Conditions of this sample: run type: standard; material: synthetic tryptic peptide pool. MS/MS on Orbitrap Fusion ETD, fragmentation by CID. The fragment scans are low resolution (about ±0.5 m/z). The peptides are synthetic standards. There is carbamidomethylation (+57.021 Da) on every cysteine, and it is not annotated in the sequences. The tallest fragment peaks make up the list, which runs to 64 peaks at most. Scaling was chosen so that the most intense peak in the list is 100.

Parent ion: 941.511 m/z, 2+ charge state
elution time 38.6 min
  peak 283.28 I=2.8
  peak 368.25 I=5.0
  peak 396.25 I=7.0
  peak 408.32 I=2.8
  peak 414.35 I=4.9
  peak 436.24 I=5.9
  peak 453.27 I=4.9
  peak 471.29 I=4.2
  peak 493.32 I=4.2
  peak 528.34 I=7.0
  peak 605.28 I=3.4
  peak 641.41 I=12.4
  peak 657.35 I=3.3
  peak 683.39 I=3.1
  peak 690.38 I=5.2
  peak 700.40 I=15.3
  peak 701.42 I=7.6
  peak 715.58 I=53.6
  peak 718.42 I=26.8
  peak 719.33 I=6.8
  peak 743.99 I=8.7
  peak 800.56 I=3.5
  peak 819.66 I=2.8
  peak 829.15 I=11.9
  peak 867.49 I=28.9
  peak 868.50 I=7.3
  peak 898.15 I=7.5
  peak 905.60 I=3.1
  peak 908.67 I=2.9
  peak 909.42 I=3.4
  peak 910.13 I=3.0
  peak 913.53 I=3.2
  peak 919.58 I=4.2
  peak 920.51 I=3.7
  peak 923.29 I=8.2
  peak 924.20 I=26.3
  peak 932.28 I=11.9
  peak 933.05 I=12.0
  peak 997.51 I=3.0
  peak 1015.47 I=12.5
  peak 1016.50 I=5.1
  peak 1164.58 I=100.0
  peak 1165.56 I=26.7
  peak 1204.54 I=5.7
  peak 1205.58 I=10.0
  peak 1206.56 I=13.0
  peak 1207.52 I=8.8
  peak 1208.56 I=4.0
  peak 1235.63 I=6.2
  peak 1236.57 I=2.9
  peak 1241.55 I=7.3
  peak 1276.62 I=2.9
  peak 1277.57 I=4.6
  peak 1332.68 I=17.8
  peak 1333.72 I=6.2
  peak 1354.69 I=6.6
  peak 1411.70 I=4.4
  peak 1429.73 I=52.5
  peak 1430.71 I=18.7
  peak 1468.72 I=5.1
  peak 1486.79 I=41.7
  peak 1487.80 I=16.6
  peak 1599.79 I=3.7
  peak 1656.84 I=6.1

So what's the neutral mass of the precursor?
Computed: 1881.007 Da. Method: (m/z − 1.00728) × 2.

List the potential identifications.
PQGLGPPAPEAPELGGPGLK - high

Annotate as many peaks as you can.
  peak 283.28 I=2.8 ?
  peak 368.25 I=5.0 a4
  peak 396.25 I=7.0 ?
  peak 408.32 I=2.8 ?
  peak 414.35 I=4.9 y4
  peak 436.24 I=5.9 b5-NH3
  peak 453.27 I=4.9 ?
  peak 471.29 I=4.2 y5
  peak 493.32 I=4.2 ?
  peak 528.34 I=7.0 y6
  peak 605.28 I=3.4 ?
  peak 641.41 I=12.4 y7
  peak 657.35 I=3.3 ?
  peak 683.39 I=3.1 ?
  peak 690.38 I=5.2 a8
  peak 700.40 I=15.3 b8-H2O
  peak 701.42 I=7.6 ?
  peak 715.58 I=53.6 y15^2
  peak 718.42 I=26.8 b8
  peak 719.33 I=6.8 b8+i
  peak 743.99 I=8.7 y16^2
  peak 800.56 I=3.5 y17^2
  peak 819.66 I=2.8 ?
  peak 829.15 I=11.9 y18^2
  peak 867.49 I=28.9 y9
  peak 868.50 I=7.3 y9+i
  peak 898.15 I=7.5 ?
  peak 905.60 I=3.1 ?
  peak 908.67 I=2.9 ?
  peak 909.42 I=3.4 ?
  peak 910.13 I=3.0 ?
  peak 913.53 I=3.2 ?
  peak 919.58 I=4.2 ?
  peak 920.51 I=3.7 ?
  peak 923.29 I=8.2 ?
  peak 924.20 I=26.3 ?
  peak 932.28 I=11.9 precursor-H2O^2
  peak 933.05 I=12.0 ?
  peak 997.51 I=3.0 b11-H2O
  peak 1015.47 I=12.5 b11
  peak 1016.50 I=5.1 b11+i
  peak 1164.58 I=100.0 y12
  peak 1165.56 I=26.7 y12+i
  peak 1204.54 I=5.7 ?
  peak 1205.58 I=10.0 ?
  peak 1206.56 I=13.0 ?
  peak 1207.52 I=8.8 ?
  peak 1208.56 I=4.0 ?
  peak 1235.63 I=6.2 y13
  peak 1236.57 I=2.9 y13+i
  peak 1241.55 I=7.3 b13
  peak 1276.62 I=2.9 ?
  peak 1277.57 I=4.6 ?
  peak 1332.68 I=17.8 y14
  peak 1333.72 I=6.2 y14+i
  peak 1354.69 I=6.6 b14
  peak 1411.70 I=4.4 ?
  peak 1429.73 I=52.5 y15
  peak 1430.71 I=18.7 y15+i
  peak 1468.72 I=5.1 ?
  peak 1486.79 I=41.7 y16
  peak 1487.80 I=16.6 y16+i
  peak 1599.79 I=3.7 y17
  peak 1656.84 I=6.1 y18

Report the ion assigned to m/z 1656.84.
m/z 1656.84 is identified as y18, representing the last 18 residues (GLGPPAPEAPELGGPGLK), charge 1+.